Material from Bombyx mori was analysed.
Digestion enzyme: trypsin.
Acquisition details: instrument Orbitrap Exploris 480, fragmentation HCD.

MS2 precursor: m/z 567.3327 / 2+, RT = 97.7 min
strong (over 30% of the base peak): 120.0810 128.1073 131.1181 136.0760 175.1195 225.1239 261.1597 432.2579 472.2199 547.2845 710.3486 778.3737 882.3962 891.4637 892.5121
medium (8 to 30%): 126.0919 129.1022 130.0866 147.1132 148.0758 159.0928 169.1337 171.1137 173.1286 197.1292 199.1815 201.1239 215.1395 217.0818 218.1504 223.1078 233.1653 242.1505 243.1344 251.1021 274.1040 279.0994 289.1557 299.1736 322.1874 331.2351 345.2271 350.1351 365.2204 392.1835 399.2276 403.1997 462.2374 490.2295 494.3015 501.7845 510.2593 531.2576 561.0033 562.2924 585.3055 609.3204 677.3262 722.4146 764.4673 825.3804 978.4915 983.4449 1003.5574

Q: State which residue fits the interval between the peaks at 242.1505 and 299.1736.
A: The observed gap, 57.0231, agrees with the residue mass of glycine (G), 57.0215.

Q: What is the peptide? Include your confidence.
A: {"LQGLLDYIAK": "99%"}

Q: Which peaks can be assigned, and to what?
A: {"y1-H2O": 129.1022, "y1-NH3": 130.0866, "Imm-Y": 136.0760, "y1": 147.1132, "y2-NH3": 201.1239, "y2": 218.1504, "b2-NH3": 225.1239, "b2": 242.1505, "b3": 299.1736, "y3": 331.2351, "LDY internal": 392.1835, "GLLD internal": 399.2276, "y4": 494.3015, "y9-H2O²⁺": 501.7845, "y5": 609.3204, "y6": 722.4146, "y8": 892.5121, "y9-NH3": 1003.5574}

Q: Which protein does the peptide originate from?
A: BAG family molecular chaperone regulator 2 (A0A8R2R834), residues 183 to 192 (shared; other genes: 5).

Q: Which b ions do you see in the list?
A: b2 and b3.